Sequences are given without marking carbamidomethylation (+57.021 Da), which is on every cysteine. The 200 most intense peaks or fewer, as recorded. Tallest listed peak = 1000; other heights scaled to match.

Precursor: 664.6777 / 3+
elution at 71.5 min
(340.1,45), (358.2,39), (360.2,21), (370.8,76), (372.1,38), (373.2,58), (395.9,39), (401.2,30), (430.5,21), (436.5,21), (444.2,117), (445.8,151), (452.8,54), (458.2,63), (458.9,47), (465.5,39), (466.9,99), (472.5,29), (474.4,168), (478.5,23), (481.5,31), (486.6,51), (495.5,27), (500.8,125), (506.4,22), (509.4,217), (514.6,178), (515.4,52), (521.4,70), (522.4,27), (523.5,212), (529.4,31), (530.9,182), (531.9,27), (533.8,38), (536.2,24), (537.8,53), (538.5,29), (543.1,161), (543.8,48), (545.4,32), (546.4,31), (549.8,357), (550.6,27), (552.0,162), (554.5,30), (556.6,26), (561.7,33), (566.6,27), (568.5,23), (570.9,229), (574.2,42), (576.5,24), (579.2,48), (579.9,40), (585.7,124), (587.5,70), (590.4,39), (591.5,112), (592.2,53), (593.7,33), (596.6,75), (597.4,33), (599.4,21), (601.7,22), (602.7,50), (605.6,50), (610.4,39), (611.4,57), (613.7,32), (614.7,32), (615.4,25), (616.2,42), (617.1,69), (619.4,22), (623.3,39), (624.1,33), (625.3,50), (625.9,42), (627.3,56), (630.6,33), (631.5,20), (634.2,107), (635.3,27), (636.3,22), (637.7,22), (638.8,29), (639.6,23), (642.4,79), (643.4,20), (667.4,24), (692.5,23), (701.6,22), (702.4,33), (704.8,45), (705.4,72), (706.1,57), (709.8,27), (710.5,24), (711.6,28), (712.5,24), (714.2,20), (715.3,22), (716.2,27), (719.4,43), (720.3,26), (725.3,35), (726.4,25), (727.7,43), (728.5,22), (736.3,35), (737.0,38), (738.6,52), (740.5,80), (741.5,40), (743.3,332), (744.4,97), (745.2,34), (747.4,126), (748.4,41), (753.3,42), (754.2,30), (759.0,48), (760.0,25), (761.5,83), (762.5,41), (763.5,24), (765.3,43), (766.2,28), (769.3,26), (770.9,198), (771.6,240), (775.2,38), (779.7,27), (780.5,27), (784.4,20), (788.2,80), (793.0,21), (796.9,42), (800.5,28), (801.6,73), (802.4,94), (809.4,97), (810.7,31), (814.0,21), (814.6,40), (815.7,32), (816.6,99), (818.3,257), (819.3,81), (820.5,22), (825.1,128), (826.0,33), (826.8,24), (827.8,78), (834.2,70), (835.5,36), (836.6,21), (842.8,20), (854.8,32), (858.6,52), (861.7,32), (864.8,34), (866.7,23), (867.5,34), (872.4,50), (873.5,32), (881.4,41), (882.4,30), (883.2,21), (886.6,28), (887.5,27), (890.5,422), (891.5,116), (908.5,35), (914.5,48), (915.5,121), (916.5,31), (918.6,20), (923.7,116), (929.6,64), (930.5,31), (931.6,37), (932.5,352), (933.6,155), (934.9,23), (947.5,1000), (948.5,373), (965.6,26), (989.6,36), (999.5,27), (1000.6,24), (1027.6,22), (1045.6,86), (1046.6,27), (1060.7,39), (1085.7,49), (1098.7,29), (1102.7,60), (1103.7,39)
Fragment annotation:
m/z 642.4: y(6)
m/z 743.3: y(7) +T
m/z 890.5: y(8) +F
m/z 445.8: y(8)++
m/z 947.5: y(9) +G
m/z 474.4: y(9)++
m/z 530.9: y(10)++ +L
m/z 591.5: y(16)+++
m/z 358.2: b(3) +GYH
m/z 634.2: b(5) +YI
m/z 747.4: b(6) +I
m/z 932.5: b(8) +AN
m/z 466.9: b(8)++
m/z 1045.6: b(9) +L
m/z 523.5: b(9)++
m/z 552.0: b(10)++ +G
m/z 923.7: b(17)++
m/z 915.5: b(8)-NH3
m/z 818.3: y(15)++ or b(7)
m/z 635.3: b(5) M+1
m/z 643.4: y(6) M+1
m/z 744.4: y(7) M+1
m/z 748.4: b(6) M+1
m/z 891.5: y(8) M+1
m/z 916.5: b(8)-NH3 M+1
m/z 933.6: b(8) M+1
m/z 948.5: y(9) M+1
m/z 1046.6: b(9) M+1
Peptide: GYHYIIANLGFTDGD(-18.01)LLK (prob. 0.55) or GYHYIIANLGFTD(-18.01)GDLLK (prob. 0.25) or GYHYIIANLGFT(-18.01)DGDLLK (prob. 0.05)
Too few site-determining ions to place the modification firmly.
Measured neutral mass: 1991.011 Da

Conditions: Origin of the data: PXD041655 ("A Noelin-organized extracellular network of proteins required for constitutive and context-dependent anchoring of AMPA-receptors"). Organisms in this study: Mus musculus and Rattus norvegicus. Experimental condition: method: Orbitrap Elite, nanoLC-MS/MS, CID top-10, positive; genotype: Noelin-1/2/3 triple knockout; treatment: affinity purification with anti-GluA1-4 antibody mix. Peptides were produced with trypsin as the protease. Fragmentation type: CID. Fragments were measured at unit resolution, so match them within 0.5 m/z.